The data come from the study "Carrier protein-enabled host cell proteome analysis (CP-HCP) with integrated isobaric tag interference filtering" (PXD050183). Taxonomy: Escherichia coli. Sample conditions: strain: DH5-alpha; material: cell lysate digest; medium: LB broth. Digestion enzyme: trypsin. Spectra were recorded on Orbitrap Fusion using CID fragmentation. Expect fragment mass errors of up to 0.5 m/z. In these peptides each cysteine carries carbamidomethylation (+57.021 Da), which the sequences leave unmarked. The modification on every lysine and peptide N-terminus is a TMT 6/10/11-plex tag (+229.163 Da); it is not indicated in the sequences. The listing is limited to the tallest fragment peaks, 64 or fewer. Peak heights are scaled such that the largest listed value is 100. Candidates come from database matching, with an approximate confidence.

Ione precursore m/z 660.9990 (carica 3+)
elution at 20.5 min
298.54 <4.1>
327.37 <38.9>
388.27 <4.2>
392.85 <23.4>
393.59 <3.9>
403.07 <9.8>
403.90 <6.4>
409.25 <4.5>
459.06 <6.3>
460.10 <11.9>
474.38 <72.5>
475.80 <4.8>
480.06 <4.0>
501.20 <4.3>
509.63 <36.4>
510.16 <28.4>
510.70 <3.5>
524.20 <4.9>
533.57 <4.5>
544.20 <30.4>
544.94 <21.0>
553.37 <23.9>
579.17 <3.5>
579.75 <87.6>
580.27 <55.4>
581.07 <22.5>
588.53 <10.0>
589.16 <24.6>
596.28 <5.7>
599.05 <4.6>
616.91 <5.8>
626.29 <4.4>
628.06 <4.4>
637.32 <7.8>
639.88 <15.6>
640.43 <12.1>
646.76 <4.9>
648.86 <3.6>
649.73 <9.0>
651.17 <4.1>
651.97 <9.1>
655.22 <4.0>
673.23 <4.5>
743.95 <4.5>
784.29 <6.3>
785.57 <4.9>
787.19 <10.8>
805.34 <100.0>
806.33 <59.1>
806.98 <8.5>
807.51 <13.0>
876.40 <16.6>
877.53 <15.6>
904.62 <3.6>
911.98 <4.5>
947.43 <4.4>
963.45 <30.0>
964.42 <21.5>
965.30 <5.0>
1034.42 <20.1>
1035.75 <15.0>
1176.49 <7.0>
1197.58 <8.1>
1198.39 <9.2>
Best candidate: GTAHGMYASAPALDFSR
P(correct): 0.99
Chemical formula: C84[13C]4H134N23[15N]O26S
Matched intensity: 63%
Taxon: Escherichia coli
Observed mass: 1979.975 Da
Fragment ions:
327.37: b5(2+)
388.27: b2
392.85: b6(2+)
403.07: y7(2+)
409.25: y3
459.06: b3
474.38: b7(2+)
509.63: b8(2+)
524.20: y4
544.20: b9-H2O(2+)
553.37: b9(2+)
579.75: b10-H2O(2+)
589.16: b10(2+)
596.28: b4
784.29: b6
805.34: y7
806.33: y7 isotope
876.40: y8
947.43: b7
963.45: y9
964.42: y9 isotope
1034.42: y10
1176.49: b10
1197.58: y11